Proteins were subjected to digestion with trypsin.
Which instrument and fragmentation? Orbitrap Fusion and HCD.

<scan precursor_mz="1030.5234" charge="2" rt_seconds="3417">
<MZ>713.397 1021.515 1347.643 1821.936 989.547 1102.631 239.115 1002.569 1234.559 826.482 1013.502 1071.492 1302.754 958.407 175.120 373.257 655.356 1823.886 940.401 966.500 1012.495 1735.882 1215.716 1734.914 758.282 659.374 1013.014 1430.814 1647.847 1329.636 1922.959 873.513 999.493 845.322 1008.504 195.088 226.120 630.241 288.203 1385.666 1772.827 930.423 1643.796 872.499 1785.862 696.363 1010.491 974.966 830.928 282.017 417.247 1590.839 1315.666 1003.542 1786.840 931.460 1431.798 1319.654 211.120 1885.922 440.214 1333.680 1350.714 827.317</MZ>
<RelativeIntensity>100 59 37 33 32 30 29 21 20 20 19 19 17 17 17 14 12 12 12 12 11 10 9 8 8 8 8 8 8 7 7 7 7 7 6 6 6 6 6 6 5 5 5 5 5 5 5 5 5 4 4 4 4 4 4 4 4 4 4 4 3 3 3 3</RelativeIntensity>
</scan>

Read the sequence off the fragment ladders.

The precursor at m/z 1030.5234 with charge 2+ has a neutral mass of 2059.032 Da.

y-ion ladder, read starting at the C-terminus, from H2O plus a proton (19.018):
y1 175.120: +156.102 = R
y3 373.257: +198.137 = possibly V + V
y? 713.397: +340.140 = a gap, left open
y? 826.482: +113.085 = L/I
y? 989.547: +163.065 = Y
y? 1102.631: +113.084 = L/I
y? 1215.716: +113.085 = L/I
y? 1302.754: +87.038 = S
y? 1430.814: +128.060 = Q
y? 1590.839: +160.025 = C(+57.02)
y? 1647.847: +57.008 = G
y? 1922.959: +275.112 = a gap that may be F + Q, or K + M(+15.99), or M(+15.99) + Q (this step gives no order)
From: last y ion; to: whole peptide (MH+); difference: 137.08 = H

b ions read from the N-terminal end; the starting point is a proton (1.007):
b2 239.115: +238.108 = a gap that may be H + T (this step gives no order)
b? 630.241: +391.126 = a gap, left open
b? 845.322: +215.081 = a gap that may be N + T, or Q + S (this step gives no order)
b? 958.407: +113.085 = L/I
b? 1071.492: +113.085 = L/I
b? 1234.559: +163.067 = Y
b? 1347.643: +113.084 = L/I
b? 1786.840: +439.197 = a gap, left open
b? 1885.922: +99.082 = V
Going from the last b ion to the whole peptide (MH+ minus water): 156.11 = R

From b 239.115, y 1922.959 and the neutral mass: 101.03 = T
From b 239.115, y 1647.847 and the neutral mass: 174.08 = a gap, left open
From b 1786.840, y 373.257 and the neutral mass: 99.05 = V

These steps get as far as HT(174.08 Da)GC(cam)QSLLYL(340.140 Da)VVR, leaving the gaps open. Any L could be I.

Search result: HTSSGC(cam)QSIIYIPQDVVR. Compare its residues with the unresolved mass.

Gap 174.08 -> SS (174.064)
Gap 340.140 -> PQD (340.138)
Calculated mass 2059.016 Da; observed 2059.032 Da.

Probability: 0.99
Fragment ions: [(175.120, "y1"), (211.120, "a2"), (226.120, "int PQ"), (239.115, "b2"), (373.257, "y3"), (440.214, "int PQDV"), (630.241, "b6"), (696.363, "y6-17"), (713.397, "y6"), (826.482, "y7"), (827.317, "b8-18"), (845.322, "b8"), (940.401, "b9-18"), (958.407, "b9"), (989.547, "y8"), (1021.515, "parent-18^2"), (1071.492, "b10"), (1102.631, "y9"), (1215.716, "y10"), (1234.559, "b11"), (1302.754, "y11"), (1319.654, "a12"), (1329.636, "b12-18"), (1347.643, "b12"), (1430.814, "y12"), (1590.839, "y13"), (1647.847, "y14"), (1734.914, "y15"), (1786.840, "b16"), (1821.936, "y16"), (1885.922, "b17"), (1922.959, "y17")]